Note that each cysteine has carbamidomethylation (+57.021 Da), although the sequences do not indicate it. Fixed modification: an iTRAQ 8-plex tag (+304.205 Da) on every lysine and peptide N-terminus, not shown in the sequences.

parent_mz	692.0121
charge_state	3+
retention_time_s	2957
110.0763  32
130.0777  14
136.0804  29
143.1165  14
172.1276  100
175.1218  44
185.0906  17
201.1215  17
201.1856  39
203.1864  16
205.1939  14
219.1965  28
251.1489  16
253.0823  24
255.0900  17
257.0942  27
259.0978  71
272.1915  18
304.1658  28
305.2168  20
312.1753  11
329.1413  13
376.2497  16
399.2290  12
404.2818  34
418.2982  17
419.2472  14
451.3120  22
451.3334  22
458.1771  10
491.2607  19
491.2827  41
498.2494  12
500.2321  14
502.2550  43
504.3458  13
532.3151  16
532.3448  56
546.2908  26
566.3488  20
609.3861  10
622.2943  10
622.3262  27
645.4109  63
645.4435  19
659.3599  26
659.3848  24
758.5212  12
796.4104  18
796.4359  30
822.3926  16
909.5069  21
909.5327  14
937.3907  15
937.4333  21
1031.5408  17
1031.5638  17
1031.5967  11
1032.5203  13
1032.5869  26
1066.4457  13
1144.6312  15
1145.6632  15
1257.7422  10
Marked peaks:
* 175.1218 = y1 +R
* 304.1658 = y2 +E
* 546.2908 = y4 +IE
* 659.3599 = y5 +L
* 796.4359 = y6 +H
* 909.5069 = y7 +L
* 376.2497 = b1 +A
* 491.2827 = b2 +D
* 622.3262 = b3 +M
* 822.3926 = b5 +AE
* 937.4333 = b6 +D
* 1066.4457 = b7 +E
* 305.2168 = cleaved tag
Top hit: ADMAEDEVLHLIEER
Certainty: almost certain
Next best: none close
Molecular formula: C81[13C]7H144N23[15N]O31S; Calculated mass: 2073.0355 Da; Cleavages seen: 12 of 14; From protein: cysteine--tRNA ligase (Ahy_B09g099866, A0A444XV50); Protein's organism: Arachis hypogaea; Neutral mass: 2073.014 Da; Order not shown by the fragments: A4-E5, I12-E13

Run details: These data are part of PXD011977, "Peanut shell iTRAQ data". The material is from Arachis hypogaea. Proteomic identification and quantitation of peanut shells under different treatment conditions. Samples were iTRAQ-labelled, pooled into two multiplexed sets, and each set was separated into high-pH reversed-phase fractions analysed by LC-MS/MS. The sample: run type: fraction series; material: shell; extract: high-pH reversed-phase peptide fraction; itraq channels: mixed treatment conditions. The protein sample was treated with trypsin for digestion. Instrument: TripleTOF 5600.